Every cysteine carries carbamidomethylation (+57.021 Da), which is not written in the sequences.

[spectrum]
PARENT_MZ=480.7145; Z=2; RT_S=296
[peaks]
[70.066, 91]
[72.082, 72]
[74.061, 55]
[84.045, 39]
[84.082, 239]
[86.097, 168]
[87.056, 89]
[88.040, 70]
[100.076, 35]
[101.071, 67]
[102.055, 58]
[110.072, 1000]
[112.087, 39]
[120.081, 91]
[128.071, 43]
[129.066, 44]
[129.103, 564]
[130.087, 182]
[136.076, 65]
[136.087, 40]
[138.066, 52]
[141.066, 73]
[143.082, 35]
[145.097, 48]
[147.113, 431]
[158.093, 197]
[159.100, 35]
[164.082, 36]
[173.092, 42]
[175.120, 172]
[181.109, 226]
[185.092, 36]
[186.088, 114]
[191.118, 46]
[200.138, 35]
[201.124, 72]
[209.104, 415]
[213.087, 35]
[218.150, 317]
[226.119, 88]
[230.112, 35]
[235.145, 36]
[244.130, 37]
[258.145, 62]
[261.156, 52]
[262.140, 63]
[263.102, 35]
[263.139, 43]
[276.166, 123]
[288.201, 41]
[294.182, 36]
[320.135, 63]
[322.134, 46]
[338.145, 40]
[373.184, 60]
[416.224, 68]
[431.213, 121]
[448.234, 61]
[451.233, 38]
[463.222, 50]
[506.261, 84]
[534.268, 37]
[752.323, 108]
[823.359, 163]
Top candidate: HAMDTETR
Confidence: 0.99
PTMs: none
Elemental formula: C37H61N13O15S
Monoisotopic mass: 959.4131 Da
Error: +1.4 ppm
Measured neutral mass: 959.414 Da
Residues whose order the peaks leave open: M3-D4, T5-E6
Peak identities: 175.120 y1, 276.166 y2, 506.261 y4, 752.323 y6, 823.359 y7, 209.104 b2, 158.093 y1-17, 322.134 b3-18, 181.109 a2, 74.061 immonium T, 84.045 immonium E-18, 88.040 immonium D, 102.055 immonium E, 110.072 immonium H, 112.087 immonium R-17

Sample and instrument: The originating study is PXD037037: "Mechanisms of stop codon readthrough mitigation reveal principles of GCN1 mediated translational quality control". Species in the dataset: Caenorhabditis elegans and Homo sapiens. Digestion: trypsin. The peptide ions were fragmented by HCD; the mass spectrometer was Q Exactive HF.